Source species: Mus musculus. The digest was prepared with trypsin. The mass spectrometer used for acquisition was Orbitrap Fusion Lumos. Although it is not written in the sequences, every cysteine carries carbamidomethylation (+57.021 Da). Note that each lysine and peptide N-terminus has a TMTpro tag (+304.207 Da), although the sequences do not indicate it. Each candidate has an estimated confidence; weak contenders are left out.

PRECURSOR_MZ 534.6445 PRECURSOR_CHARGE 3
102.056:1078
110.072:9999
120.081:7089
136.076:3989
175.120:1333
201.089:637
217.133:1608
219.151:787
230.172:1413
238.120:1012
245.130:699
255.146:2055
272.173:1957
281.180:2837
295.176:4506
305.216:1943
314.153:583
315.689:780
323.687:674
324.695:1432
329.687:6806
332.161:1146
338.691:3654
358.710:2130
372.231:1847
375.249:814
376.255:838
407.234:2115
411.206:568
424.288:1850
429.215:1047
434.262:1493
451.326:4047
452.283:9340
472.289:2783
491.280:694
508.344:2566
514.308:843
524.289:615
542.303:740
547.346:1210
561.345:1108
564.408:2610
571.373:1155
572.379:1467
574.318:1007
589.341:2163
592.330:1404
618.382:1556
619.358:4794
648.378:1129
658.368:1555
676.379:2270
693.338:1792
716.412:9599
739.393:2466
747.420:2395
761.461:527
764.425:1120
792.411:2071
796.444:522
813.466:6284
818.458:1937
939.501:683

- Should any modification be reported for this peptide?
  No, none.

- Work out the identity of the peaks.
  Imm-H: 110.072
Imm-F: 120.081
y(1): 175.120
internal PF-CO: 217.133
internal PF: 245.130
y(2)-NH3: 255.146
y(2): 272.173
b(2) 2+: 295.176
cleaved tag: 305.216
internal PFS-H2O: 314.153
b(3)-H2O 2+: 329.687
internal PFS: 332.161
b(3) 2+: 338.691
y(6) 2+: 358.710
y(7) 2+: 407.234
a(1): 424.288
internal PPFS: 429.215
b(1): 452.283
y(4): 472.289
internal PPFSI: 542.303
a(2): 561.345
b(2): 589.341
y(5): 619.358
a(3): 648.378
b(3)-H2O: 658.368
b(3): 676.379
y(6): 716.412
y(7)-NH3: 796.444
y(7): 813.466

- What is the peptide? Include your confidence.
  FHSLPPFSIPR [0.99]

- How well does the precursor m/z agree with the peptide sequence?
  The m/z calculates to 534.6423, so the error is +4.1 ppm.

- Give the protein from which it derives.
  Membrane-associated phosphatidylinositol transfer protein 2 (Pitpnm2, Q6ZPQ6), residues 763 to 773.

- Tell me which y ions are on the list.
  y1, y2, y4, y5, y6 and y7.

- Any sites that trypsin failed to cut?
  No site was missed.